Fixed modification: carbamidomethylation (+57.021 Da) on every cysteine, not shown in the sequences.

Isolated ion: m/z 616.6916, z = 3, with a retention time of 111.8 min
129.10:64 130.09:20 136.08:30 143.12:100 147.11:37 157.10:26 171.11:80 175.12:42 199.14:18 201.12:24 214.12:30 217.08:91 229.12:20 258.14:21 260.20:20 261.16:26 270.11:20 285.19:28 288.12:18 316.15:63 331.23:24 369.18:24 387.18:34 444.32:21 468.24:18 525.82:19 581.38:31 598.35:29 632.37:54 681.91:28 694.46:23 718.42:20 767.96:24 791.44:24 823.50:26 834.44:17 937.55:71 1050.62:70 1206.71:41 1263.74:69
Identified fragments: y1+ 147.11; y2+ 260.20; y3+ 331.23; y4+ 444.32; y5+ 581.38; y6+ 694.46; y7+ 823.50; y8+ 937.55; y9+ 1050.62; y9++ 525.82; y11+ 1206.71; y12+ 1263.74; y12++ 632.37; y13++ 681.91; b2+ 171.11; b3+ 258.14; b4+ 387.18; y1-H2O+ 129.10; y1-NH3+ 130.09; b4-H2O+ 369.18; b5-H2O+ 468.24; a2+ 143.12; int(VG) 157.10; int(VV) 199.14; int(EV-CO) 201.12; int(VGG) 214.12; int(SE) 217.08; int(EV) 229.12; int(ASE-H2O) 270.11; int(ASE) 288.12; int(SEV) 316.15
Peptide call: VASEVVGGVLNELHLAIK
Match confidence: almost certain, 99%
PTMs: none
Formula: C83H142N22O25
Calculated monoisotopic mass: 1847.0516 Da
Precursor error: +0.7 ppm
Explained intensity: 83%
Cleavages seen: 15 of 17
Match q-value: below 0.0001
From protein: RapK (BATR1942_00975, A0ABM5LTI6)
Protein positions: 4-21
Observed mass: 1847.053 Da
Order not fixed by the main ion series: V1-A2, G8-V9

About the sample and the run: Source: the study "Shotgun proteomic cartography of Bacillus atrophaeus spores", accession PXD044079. Taxonomy: Bacillus atrophaeus ATCC 9372. Recorded for this sample: strain: ATCC 9372; material: spores; extract: SDS-PAGE single band, trypsin digest. Proteins were digested with trypsin. Instrument for these spectra: Q Exactive HF.